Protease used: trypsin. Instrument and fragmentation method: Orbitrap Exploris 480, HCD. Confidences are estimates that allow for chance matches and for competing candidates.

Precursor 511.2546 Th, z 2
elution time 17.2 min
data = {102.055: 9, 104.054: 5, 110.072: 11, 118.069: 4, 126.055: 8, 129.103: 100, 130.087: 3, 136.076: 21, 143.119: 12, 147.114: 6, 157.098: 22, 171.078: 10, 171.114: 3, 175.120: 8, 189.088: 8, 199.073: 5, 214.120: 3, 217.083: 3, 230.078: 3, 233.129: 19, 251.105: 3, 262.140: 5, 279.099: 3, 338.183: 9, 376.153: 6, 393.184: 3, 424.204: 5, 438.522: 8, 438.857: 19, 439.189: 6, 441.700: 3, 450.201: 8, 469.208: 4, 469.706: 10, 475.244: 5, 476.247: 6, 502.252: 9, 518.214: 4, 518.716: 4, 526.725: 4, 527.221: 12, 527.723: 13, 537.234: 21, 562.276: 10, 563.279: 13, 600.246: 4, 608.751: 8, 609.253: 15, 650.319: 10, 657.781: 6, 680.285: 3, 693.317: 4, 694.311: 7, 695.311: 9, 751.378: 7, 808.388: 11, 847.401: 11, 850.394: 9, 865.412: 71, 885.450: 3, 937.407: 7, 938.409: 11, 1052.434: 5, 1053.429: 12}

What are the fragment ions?
y1 +K (147.114), y2 +D (262.140), y3 +M (393.184), y4 +G (450.201), y5 +S (537.234), y6 +L (650.319), y7 +T (751.378), y8 +G (808.388), y9 +G (865.412), b2 +GV (157.098), b3 +G (214.120), y1-NH3 (130.087), y3-NH3 (376.153), y9-H2O (847.401), y9-H2O++ (424.204), a2 (129.103), prec-H2O++ (502.252), immonium M (104.054)

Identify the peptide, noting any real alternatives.
GVGGTLSGMDK - almost certain

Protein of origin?
Methyl-accepting chemotaxis protein (C3Y92_03000, A0A4P6HGQ5, Solidesulfovibrio carbinolicus), residues 590 to 600.

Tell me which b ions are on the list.
b2 and b3.

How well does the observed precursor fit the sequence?
Since the calculated m/z is 511.2528, the error works out to +3.6 ppm.